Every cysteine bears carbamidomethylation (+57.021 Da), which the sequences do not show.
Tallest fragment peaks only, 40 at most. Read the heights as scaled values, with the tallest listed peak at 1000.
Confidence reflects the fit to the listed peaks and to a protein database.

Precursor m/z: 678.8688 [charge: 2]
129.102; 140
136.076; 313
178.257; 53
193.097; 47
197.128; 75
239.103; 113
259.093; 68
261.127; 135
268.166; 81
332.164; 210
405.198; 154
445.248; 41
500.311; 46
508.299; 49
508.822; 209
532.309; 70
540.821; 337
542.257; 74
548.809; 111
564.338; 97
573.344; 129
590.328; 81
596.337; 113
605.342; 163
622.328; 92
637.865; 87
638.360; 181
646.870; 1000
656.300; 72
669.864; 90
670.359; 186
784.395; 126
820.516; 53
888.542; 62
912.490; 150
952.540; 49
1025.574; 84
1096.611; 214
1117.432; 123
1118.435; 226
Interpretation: LM[+15.9949]ALKKNHKEE [high, 99%]
Mods: oxidation on M2
Formula: C58H101N17O18S
Mass error: -0.1 ppm
Explained intensity: 70%
Bonds covered: 10 of 10
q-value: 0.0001
Protein match: Keratin, type I cytoskeletal 9 (KRT9, P35527)
Organism: Homo sapiens
Neutral mass: 1355.723 Da
What each peak is:
405.198,y(3)
542.257,y(4)
656.300,y(5)
784.395,y(6)
912.490,y(7)
1025.574,y(8)
1096.611,y(9)
548.809,y(9)++
622.328,y(10)++
261.127,b(2)
332.164,b(3)
445.248,b(4)
573.344,b(5)
952.540,b(8)
540.821,b(9)++
605.342,b(10)++
259.093,y(2)-H2O
590.328,y(10)-CH4SO++
197.128,b(2)-CH4SO
268.166,b(3)-CH4SO
888.542,b(8)-CH4SO
532.309,b(9)-NH3++
596.337,b(10)-H2O++
646.870,p-CH4SO++
669.864,p-H2O++
670.359,p-NH3++
508.299,internal-KKNH

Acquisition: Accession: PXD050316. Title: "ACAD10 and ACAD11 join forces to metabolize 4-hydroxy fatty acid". Sample species: Homo sapiens. The sample: material: cell lysate affinity pull-down; extract: anti-HA pull-down. The protease here was Glu-C. MS/MS on Orbitrap Fusion Lumos, fragmentation by HCD.